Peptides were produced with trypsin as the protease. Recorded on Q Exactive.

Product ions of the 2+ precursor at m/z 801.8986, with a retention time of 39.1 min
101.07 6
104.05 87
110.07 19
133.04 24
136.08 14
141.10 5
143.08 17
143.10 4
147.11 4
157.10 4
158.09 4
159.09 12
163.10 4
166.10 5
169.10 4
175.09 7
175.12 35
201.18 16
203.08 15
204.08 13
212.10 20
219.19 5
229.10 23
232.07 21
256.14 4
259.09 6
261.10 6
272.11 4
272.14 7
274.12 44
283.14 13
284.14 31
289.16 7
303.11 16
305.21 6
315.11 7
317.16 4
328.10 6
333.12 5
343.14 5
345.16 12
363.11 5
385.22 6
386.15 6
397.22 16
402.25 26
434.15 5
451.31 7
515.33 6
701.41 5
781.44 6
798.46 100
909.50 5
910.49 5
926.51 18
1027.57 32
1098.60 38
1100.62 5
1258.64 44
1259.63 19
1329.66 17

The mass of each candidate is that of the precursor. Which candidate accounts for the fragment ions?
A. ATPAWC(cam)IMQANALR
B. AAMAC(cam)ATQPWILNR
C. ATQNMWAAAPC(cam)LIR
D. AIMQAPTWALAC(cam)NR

B; AAMAC(cam)ATQPWILNR.

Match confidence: very strong, 99%
Labelled peaks: 175.12 is y1; 289.16 is y2; 402.25 is y3; 515.33 is y4; 701.41 is y5; 798.46 is y6; 926.51 is y7; 1027.57 is y8; 1098.60 is y9; 1258.64 is y10; 1329.66 is y11; 143.08 is b2; 274.12 is b3; 345.16 is b4; 158.09 is y1-17; 272.14 is y2-17; 385.22 is y3-17; 781.44 is y6-17; 909.50 is y7-17; 317.16 is a4; 175.09 is int AM-28; 203.08 is int AM; 204.08 is int AC(cam)-28; 232.07 is int AC(cam); 256.14 is int PW-28; 284.14 is int PW; 303.11 is int AC(cam)A; 315.11 is int C(cam)AT-18; 333.12 is int C(cam)AT; 397.22 is int PWI; 434.15 is int AMAC(cam); 101.07 is immonium Q; 104.05 is immonium M; 133.04 is immonium C(cam); 159.09 is immonium W